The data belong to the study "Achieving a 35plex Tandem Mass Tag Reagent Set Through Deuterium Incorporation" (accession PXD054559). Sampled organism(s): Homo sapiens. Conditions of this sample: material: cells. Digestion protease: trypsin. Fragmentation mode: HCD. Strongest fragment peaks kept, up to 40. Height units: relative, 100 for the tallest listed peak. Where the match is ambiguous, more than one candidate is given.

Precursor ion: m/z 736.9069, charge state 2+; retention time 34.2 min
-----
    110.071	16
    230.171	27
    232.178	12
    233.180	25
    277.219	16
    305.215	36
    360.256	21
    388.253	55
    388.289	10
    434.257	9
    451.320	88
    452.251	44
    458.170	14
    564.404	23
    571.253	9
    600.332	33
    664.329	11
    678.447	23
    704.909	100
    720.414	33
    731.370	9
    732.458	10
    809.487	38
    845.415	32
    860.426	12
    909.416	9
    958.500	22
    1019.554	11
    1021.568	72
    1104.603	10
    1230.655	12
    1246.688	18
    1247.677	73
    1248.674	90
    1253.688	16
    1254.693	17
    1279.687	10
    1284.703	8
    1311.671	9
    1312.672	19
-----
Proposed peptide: (tmtpro)-M(ox)PDMNIK(tmtpro) (confidence 99%)
Chemical formula: C51[13C]14H111N11[15N]4O18S2 | Precursor error: -2.1 ppm | Explained intensity: 51% | Bonds covered: 5 of 6 | Source protein: Neuroblast differentiation-associated protein AHNAK (AHNAK, Q09666) | Position in protein: 3533-3539 | Species: Homo sapiens | Measured neutral mass: 1471.799 Da | Residues the ladder does not order: P2-D3
Explained peaks: 305.215 = whole tag, 451.320 = y1+, 452.251 = b1+, 458.170 = internal-PDMN, 564.404 = y2+, 571.253 = internal-PDMNI, 600.332 = b3-CH4SO+, 664.329 = b3+, 678.447 = y3+, 704.909 = p-CH4SO++, 731.370 = b4-CH4SO+, 809.487 = y4+, 845.415 = b5-CH4SO+, 909.416 = b5+, 958.500 = b6-CH4SO+, 1021.568 = y6+